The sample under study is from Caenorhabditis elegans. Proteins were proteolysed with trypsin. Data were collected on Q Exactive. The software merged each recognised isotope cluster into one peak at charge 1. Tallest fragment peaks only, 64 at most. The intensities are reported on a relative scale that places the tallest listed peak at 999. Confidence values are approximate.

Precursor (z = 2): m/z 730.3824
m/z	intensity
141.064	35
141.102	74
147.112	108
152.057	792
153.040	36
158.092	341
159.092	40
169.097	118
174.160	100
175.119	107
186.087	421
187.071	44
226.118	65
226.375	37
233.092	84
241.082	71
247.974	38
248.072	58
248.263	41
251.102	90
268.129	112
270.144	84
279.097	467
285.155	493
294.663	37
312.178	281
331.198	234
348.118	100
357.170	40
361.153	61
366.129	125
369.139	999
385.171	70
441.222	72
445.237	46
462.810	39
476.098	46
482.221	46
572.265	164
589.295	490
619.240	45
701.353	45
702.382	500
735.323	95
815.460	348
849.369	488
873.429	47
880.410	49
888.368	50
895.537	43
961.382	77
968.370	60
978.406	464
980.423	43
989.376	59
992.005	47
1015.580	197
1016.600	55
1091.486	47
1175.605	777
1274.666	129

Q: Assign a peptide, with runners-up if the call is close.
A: NAVC[+57.0215]SLILGSNPSK
Match confidence: high, 99%

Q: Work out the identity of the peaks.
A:
147.112  y1
158.092  a2
186.087  b2
268.129  b3-NH3
285.155  b3
331.198  y3
361.153  internal C[+57.0215]SL
445.237  y4
572.265  y6-NH3
589.295  y6
702.382  y7
815.460  y8
1015.580  y10
1175.605  y11
1274.666  y12

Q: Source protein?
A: RNA-binding protein pno-1 (pno-1, O18216), residues 248 to 261.

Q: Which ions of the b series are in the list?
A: b2 and b3.